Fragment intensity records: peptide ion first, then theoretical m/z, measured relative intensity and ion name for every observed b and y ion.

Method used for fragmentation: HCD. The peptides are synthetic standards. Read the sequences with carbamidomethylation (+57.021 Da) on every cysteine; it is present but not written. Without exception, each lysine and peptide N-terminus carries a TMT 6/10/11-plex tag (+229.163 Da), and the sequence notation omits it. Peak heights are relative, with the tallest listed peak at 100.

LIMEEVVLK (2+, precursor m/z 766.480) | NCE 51
343.254   100 (b1) / 344.252   8 (y4++) / 376.276   23 (y1) / 456.338   44 (b2) / 489.360   12 (y2) / 587.379   22 (b3) / 588.428   4 (y3) / 687.497   1 (y4)
716.421   27 (b4) / 845.464   17 (b5) / 944.532   2 (b6)

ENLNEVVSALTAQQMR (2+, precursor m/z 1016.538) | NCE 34
175.119   49 (y1) / 359.213   69 (b1) / 473.256   79 (b2) / 562.277   17 (y4) / 586.340   47 (b3) / 633.314   22 (y5) / 700.383   46 (b4) / 734.361   27 (y6)
829.425   100 (b5) / 847.445   28 (y7) / 918.483   28 (y8) / 928.494   88 (b6) / 1005.515   64 (y9) / 1027.562   49 (b7) / 1104.583   65 (y10) / 1114.594   16 (b8)
1185.631   25 (b9) / 1203.651   49 (y11) / 1298.715   18 (b10) / 1332.694   17 (y12) / 1446.737   38 (y13) / 1559.821   18 (y14) / 1673.864   26 (y15)

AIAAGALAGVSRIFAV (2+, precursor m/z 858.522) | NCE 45
189.123   3 (y2) / 301.207   100 (b1) / 336.192   1 (y3) / 414.291   47 (b2) / 485.328   32 (b3) / 556.366   14 (b4) / 605.377   2 (y5) / 613.387   24 (b5)
634.388   2 (b12++) / 684.424   40 (b6) / 692.409   3 (y6) / 797.508   13 (b7) / 848.499   3 (y8) / 868.545   8 (b8) / 919.536   3 (y9) / 925.567   10 (b9)
1024.635   1 (b10) / 1032.620   1 (y10) / 1103.657   1 (y11) / 1160.679   4 (y12) / 1231.716   4 (y13) / 1302.753   7 (y14) / 1415.837   4 (y15)

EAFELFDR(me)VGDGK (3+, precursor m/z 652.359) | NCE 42
359.213   48 (b1) / 376.276   10 (y1) / 430.250   35 (b2) / 433.297   100 (y2) / 437.769   49 (y6++) / 548.324   10 (y3) / 568.817   3 (y8++) / 577.318   29 (b3)
605.346   52 (y4) / 625.359   11 (y9++) / 626.332   4 (b8++) / 689.880   5 (y10++) / 704.414   28 (y5) / 706.361   62 (b4) / 761.891   30 (b11++) / 763.414   4 (y11++)
790.401   2 (b12++) / 798.933   11 (y12++) / 819.445   30 (b5) / 966.513   6 (b6) / 1081.540   18 (b7)

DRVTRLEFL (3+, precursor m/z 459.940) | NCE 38
132.102   100 (y1) / 251.153   89 (b2++) / 279.170   56 (y2) / 345.197   78 (b1) / 351.211   11 (b4++) / 429.261   22 (b5++) / 485.803   6 (b6++) / 517.311   67 (y8++)
550.325   39 (b7++) / 623.859   6 (b8++) / 677.398   11 (y5) / 701.414   6 (b4) / 778.446   17 (y6) / 877.514   28 (y7)

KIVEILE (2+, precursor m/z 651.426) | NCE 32
148.060   4 (y1) / 261.145   10 (y2) / 464.815   100 (b4++) / 521.357   81 (b5++) / 577.899   45 (b6++) / 587.428   4 (b1) / 700.512   2 (b2) / 799.581   2 (b3)
928.623   5 (b4) / 1041.707   3 (b5)

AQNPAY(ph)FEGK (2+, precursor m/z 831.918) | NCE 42
301.207   100 (b1) / 376.276   28 (y1) / 429.266   86 (b2) / 433.297   68 (y2) / 543.309   78 (b3) / 560.768   2 (y7++) / 562.340   22 (y3) / 640.362   10 (b4)
709.408   24 (y4) / 711.399   20 (b5) / 952.438   6 (y5) / 954.428   6 (b6) / 1023.475   3 (y6) / 1101.497   2 (b7) / 1120.528   11 (y7) / 1230.539   1 (b8)
1234.571   2 (y8)

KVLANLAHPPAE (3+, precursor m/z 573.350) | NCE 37
148.060   4 (y1) / 219.098   7 (y2) / 294.218   4 (b1++) / 316.150   51 (y3) / 343.752   6 (b2++) / 400.294   11 (b3++) / 413.203   100 (y4) / 435.812   14 (b4++)
492.834   97 (b5++) / 549.376   77 (b6++) / 584.895   73 (b7++) / 587.428   7 (b1) / 653.424   4 (b8++) / 686.497   4 (b2) / 799.581   4 (b3) / 870.618   4 (b4)
984.661   12 (b5) / 1097.745   11 (b6) / 1168.782   16 (b7)

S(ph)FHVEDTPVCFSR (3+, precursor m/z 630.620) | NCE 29
175.119   7 (y1) / 262.151   4 (y2) / 285.129   2 (y4++) / 341.152   100 (b3++) / 383.189   34 (y6++) / 390.686   25 (b4++) / 397.169   6 (b1) / 409.219   4 (y3)
433.713   4 (y7++) / 455.207   34 (b5++) / 512.721   49 (b6++) / 544.237   2 (b2) / 563.244   17 (b7++) / 569.250   22 (y4) / 605.282   1 (y10++) / 611.771   2 (b8++)
661.305   3 (b9++) / 668.318   11 (y5) / 673.812   2 (y11++) / 681.296   19 (b3) / 747.346   2 (y12++) / 765.371   61 (y6) / 780.364   4 (b4) / 866.419   19 (y7)
981.446   21 (y8) / 1024.434   2 (b6) / 1110.488   23 (y9) / 1209.557   5 (y10)

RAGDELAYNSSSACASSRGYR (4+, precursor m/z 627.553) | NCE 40
175.119   46 (y1) / 257.669   8 (b3++) / 315.182   100 (b4++) / 379.703   67 (b5++) / 395.204   14 (y3) / 436.245   28 (b6++) / 471.764   51 (b7++) / 478.722   7 (y8++)
514.241   10 (y9++) / 514.330   5 (b3) / 553.296   24 (b8++) / 557.757   18 (y10++) / 601.273   22 (y11++) / 610.317   24 (b9++) / 629.357   16 (b4) / 644.789   32 (y12++)
653.833   8 (b10++) / 697.349   9 (b11++) / 701.810   36 (y13++) / 758.399   20 (b5) / 776.384   5 (b13++) / 783.342   26 (y14++) / 796.406   6 (y7) / 818.860   21 (y15++)
871.484   10 (b6) / 939.924   8 (y17++) / 942.521   16 (b7)

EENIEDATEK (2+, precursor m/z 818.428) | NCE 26
359.213   24 (b1) / 376.276   41 (y1) / 488.255   30 (b2) / 505.318   11 (y2) / 602.298   19 (b3) / 606.366   15 (y3) / 677.403   100 (y4) / 715.382   26 (b4)
792.430   27 (y5) / 844.425   24 (b5) / 921.473   29 (y6) / 959.452   95 (b6) / 1030.489   14 (b7) / 1034.557   10 (y7) / 1148.600   22 (y8) / 1260.579   19 (b9)
1277.642   17 (y9)